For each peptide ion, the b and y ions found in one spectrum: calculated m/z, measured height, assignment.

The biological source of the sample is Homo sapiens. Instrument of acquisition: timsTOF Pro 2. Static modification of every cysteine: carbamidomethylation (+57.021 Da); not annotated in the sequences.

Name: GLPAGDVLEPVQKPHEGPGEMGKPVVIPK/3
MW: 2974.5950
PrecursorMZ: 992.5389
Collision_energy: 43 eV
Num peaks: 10
396.224 76 b5
511.251 94 b6
610.320 42 b7
852.446 100 b9
911.478 93 b18^2
1127.107 55 y21^2
1251.713 48 y12
1308.734 68 y13
1366.726 42 b27^2
1401.774 69 b14

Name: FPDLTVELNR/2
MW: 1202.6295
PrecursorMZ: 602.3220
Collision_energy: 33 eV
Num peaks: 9
360.155 73 b3
473.239 95 b4
531.289 100 y4
574.287 43 b5
630.357 82 y5
731.405 86 y6
844.489 84 y7
959.516 73 y8
1056.568 67 y9

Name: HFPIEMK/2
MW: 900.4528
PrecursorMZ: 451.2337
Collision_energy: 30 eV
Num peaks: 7
278.153 46 y2
407.196 69 y3
495.271 83 b4
520.280 46 y4
617.333 100 y5
624.314 56 b5
764.401 53 y6

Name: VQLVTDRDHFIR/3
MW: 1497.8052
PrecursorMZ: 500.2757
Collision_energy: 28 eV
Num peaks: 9
341.218 46 b3
435.271 17 y3
530.270 29 y8^2
572.330 31 y4
579.804 31 y9^2
636.346 100 y10^2
687.357 14 y5
700.376 31 y11^2
927.489 15 b8

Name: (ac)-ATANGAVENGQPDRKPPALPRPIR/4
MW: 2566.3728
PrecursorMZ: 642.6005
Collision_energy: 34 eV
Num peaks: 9
286.140 55 b3
385.256 63 y3
457.204 43 b5
508.822 48 y9^2
650.920 59 y11^2
756.960 55 y13^2
971.042 52 y17^2
1020.577 80 y18^2
1056.095 100 y19^2

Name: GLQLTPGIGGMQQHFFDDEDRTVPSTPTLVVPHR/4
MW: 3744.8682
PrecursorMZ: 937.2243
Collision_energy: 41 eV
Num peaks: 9
299.171 88 b3
409.231 46 y3
412.255 44 b4
513.303 100 b5
602.346 67 y11^2
720.452 45 y6
837.483 62 b9
902.489 85 y16^2
1153.603 48 b12

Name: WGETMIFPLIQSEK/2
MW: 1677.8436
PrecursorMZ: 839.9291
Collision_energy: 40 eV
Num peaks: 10
363.187 100 y3
373.151 74 b3
474.198 41 b4
491.246 65 y4
718.323 72 b6
814.467 99 y7
865.391 53 b7
961.535 69 y8
1074.619 69 y9
1205.660 82 y10

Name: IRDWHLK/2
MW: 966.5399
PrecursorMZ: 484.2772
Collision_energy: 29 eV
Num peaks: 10
260.197 20 y2
270.192 3 b2
385.219 21 b3
397.256 9 y3
571.299 14 b4
583.335 16 y4
698.362 9 y5
708.358 100 b5
821.442 20 b6
854.463 3 y6

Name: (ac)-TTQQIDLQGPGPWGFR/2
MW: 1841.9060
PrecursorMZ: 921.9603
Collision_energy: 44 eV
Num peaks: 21
322.187 21 y2
373.172 6 b3
379.209 33 y3
501.230 67 b4
565.288 17 y4
614.314 45 b5
662.341 10 y5
719.362 18 y6
729.341 12 b6
816.415 32 y7
842.425 32 b7
873.437 100 y8
970.484 15 b8
1001.495 42 y9
1027.505 16 b9
1114.579 15 y10
1124.558 9 b10
1229.606 30 y11
1342.690 9 y12
1464.712 14 b13
1470.749 16 y13

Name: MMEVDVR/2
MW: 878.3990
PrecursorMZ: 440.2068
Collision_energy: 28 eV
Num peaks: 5
263.088 56 b2
274.187 50 y2
488.283 87 y4
617.325 99 y5
748.366 100 y6